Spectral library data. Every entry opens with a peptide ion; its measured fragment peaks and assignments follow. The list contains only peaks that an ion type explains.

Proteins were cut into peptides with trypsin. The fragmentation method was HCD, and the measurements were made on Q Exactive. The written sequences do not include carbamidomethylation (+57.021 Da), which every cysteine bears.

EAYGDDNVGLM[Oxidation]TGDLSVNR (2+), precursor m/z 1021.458
175.119 <169> y(1)+
201.087 <78> b(2)+
289.161 <171> y(2)+
336.119 <91> int YGD
388.229 <98> y(3)+
451.146 <96> int YGDD
475.262 <239> y(4)+
588.347 <190> y(5)+
633.216 <72> b(6)-H2O+
748.244 <80> b(7)-NH3+
760.395 <179> y(7)+
846.321 <201> b(8)-H2O+
861.443 <315> y(8)+
864.334 <150> b(8)+
921.421 <103> y(17)++
944.481 <119> y(9)-CH4SO+
1008.477 <303> y(9)+
1114.584 <334> y(11)-CH4SO+
1121.561 <155> y(10)+
1160.574 <70> y(11)-H2O+
1178.581 <999> y(11)+
1277.652 <150> y(12)+
1391.686 <91> y(13)+
1506.727 <94> y(14)+
Match probability: 99%

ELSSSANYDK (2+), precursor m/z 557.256
84.081 <192> immonium K-NH3
86.097 <504> immonium L/I
102.055 <125> a(1)+
129.102 <378> y(1)-H2O+
130.086 <118> y(1)-NH3+
136.076 <143> immonium Y
147.076 <133> int SS-CO
147.113 <250> y(1)+
175.072 <130> int SS
215.139 <999> a(2)+
225.123 <250> b(2)-H2O+
243.134 <219> b(2)+
262.139 <156> y(2)+
312.154 <199> b(3)-H2O+
425.205 <143> y(3)+
539.249 <198> y(4)+
610.283 <264> y(5)+
697.315 <468> y(6)+
784.346 <359> y(7)+
871.377 <758> y(8)+
Match probability: 99%